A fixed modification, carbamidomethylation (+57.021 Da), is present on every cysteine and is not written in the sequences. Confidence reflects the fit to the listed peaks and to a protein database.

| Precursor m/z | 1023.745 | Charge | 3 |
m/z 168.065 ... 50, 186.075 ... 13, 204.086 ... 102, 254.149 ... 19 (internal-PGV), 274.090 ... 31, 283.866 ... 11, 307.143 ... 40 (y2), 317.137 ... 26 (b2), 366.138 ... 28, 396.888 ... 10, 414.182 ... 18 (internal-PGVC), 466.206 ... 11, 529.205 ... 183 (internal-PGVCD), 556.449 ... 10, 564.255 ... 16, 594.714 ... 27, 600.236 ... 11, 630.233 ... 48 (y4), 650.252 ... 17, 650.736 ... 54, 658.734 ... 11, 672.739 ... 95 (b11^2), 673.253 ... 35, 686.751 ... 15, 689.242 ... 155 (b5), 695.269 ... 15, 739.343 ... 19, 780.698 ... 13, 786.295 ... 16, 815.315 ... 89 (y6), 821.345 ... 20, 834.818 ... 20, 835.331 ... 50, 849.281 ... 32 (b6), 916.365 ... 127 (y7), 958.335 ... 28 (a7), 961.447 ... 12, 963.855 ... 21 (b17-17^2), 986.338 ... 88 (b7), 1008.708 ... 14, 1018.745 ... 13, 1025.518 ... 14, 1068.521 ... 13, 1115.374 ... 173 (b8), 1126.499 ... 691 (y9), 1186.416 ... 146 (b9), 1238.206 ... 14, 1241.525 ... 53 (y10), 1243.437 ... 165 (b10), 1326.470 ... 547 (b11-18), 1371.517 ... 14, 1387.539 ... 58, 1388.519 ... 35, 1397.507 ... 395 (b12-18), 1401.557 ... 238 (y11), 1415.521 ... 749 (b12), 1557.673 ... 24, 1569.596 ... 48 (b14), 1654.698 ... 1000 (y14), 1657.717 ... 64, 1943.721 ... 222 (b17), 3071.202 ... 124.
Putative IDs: {"CRPCDCHEAGTAPGVCDPLTGQCYCK": "high"}
PTMs: only the fixed ones
Molecular formula: C121H189N39O43S6
Calculated mass: 3068.2126 Da
Taxon: Homo sapiens
Precursor neutral mass: 3068.213 Da
Order not shown by the fragments: C1-R2, P3-D5, P13-G14, P18-L19, G21-Q22, C23-Y24, C25-K26

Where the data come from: The material is from Homo sapiens. Observational proteomic study comparing podocyte proteins in laser-microdissected glomeruli from kidney biopsies of adults with minimal change disease and primary focal segmental glomerulosclerosis against membranous nephropathy (proteinuric control) and time-zero kidney transplant biopsies (nonproteinuric control). Each case was processed and analysed separately by label-free LC-MS/MS. Sample details: material: kidney glomeruli (laser-microdissected, FFPE biopsy); clinical group: membranous nephropathy. Protease used: trypsin. The instrument used was Q Exactive.